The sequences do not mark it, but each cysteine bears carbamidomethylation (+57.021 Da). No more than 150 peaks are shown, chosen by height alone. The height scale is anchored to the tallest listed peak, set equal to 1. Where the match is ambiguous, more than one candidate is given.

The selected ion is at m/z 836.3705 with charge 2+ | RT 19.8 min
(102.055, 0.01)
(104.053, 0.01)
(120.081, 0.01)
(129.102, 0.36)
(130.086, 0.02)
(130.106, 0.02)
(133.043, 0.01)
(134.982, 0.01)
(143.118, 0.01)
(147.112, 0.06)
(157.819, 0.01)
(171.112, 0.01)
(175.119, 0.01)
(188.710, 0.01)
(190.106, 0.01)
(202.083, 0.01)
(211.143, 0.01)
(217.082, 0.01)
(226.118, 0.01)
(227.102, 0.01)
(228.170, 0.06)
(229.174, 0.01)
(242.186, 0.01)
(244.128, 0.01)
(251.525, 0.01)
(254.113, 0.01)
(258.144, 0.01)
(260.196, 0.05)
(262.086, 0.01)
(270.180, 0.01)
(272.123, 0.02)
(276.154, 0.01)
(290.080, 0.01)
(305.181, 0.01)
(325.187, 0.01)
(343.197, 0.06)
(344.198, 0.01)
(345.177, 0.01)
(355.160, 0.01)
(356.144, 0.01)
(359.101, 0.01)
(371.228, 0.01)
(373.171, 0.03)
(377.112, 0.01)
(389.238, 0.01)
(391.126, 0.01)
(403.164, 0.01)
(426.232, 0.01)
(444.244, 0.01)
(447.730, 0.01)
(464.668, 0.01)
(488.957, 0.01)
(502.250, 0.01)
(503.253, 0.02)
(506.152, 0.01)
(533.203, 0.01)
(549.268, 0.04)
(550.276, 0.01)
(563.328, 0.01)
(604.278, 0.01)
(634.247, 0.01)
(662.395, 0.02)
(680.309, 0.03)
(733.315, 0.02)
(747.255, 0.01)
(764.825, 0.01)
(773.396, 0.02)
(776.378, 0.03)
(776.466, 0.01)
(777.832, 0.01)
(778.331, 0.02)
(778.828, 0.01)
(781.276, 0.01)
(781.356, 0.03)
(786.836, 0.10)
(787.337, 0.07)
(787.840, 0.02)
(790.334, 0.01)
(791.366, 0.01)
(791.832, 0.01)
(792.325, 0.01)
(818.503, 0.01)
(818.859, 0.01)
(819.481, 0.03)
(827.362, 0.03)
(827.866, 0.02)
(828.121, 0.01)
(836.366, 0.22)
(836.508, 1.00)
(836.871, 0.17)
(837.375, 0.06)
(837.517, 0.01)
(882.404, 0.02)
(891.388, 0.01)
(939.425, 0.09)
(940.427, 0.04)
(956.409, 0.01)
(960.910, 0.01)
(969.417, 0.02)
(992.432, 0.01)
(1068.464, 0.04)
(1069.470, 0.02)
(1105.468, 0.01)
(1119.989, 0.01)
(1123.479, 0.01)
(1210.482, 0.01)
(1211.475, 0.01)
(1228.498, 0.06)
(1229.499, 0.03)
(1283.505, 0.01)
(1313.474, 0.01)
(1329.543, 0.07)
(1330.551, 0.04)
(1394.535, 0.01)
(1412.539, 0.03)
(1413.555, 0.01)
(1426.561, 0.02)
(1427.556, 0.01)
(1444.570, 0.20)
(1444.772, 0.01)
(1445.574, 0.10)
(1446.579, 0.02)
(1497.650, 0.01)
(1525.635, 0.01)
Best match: VKDTCEGTTMCEIK
ID confidence: confident
Mods: only the fixed ones
Molecular formula: C66H114N18O26S3
Calculated mass: 1670.7314 Da
Share of listed intensity explained: 63%
Bonds covered: 13 of 13
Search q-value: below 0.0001
From protein: Complement C1q subcomponent subunit B-like isoform X1 (LOC116299674, A0A6P8IDG2)
Position in protein: 204-217
Neutral mass: 1670.726 Da
Fragment annotation: 129.102 y1-H2O, 836.366 precursor++, 1444.570 y12, 836.871 precursor++ 13C, 786.836 y13++, 1445.574 y12 13C, 939.425 y8, 787.337 y13++ 13C, 1329.543 y11, 837.375 precursor++ 13C2, 343.197 b3, 228.170 b2, 1228.498 y10, 147.112 y1, 260.196 y2, 549.268 y4, 1330.551 y11 13C, 1068.464 y9, 940.427 y8 13C, 1229.499 y10 13C, 827.362 precursor-H2O++, 781.356 y6, 1412.539 b12, 680.309 y5, 130.086 y1-NH3, 882.404 y7, 130.106 y1-H2O 13C, 778.331 y13-H2O++ 13C, 827.866 precursor-H2O++ 13C, 1426.561 y12-H2O, 787.840 y13++ 13C2, 1446.579 y12 13C2, 733.315 b6, 1069.470 y9 13C, 444.244 b4, 1413.555 b12 13C, 290.080 internal CE, 777.832 y13-H2O++, 1123.479 b10, 1427.556 y12-H2O 13C, 992.432 b9, 244.128 internal KD, 891.388 b8, 325.187 b3-H2O, 359.101 internal DTC-H2O, 371.228 y3-H2O, 1283.505 b11, 1394.535 b12-H2O, 506.152 internal DTCE, 550.276 y4 13C, 1525.635 b13, 133.043 imm. C(cam), 1210.482 y10-H2O, 389.238 y3, 778.828 y13-H2O++ 13C2, 790.334 b7, 377.112 internal DTC, 104.053 imm. M, 604.278 b5, 403.164 internal CEI, 211.143 b2-NH3, 426.232 b4-H2O, 1105.468 b10-H2O, 229.174 b2 13C, 1211.475 y10-H2O 13C, 217.082 internal DT, 344.198 b3 13C, 242.186 y2-H2O, 102.055 imm. E, 345.177 internal KDT, 391.126 internal TCE, 262.086 internal TC

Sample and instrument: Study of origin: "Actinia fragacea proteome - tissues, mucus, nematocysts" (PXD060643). Sample: Actinia fragacea. Digestion was done with trypsin. Measurements were performed with Q Exactive HF as the instrument.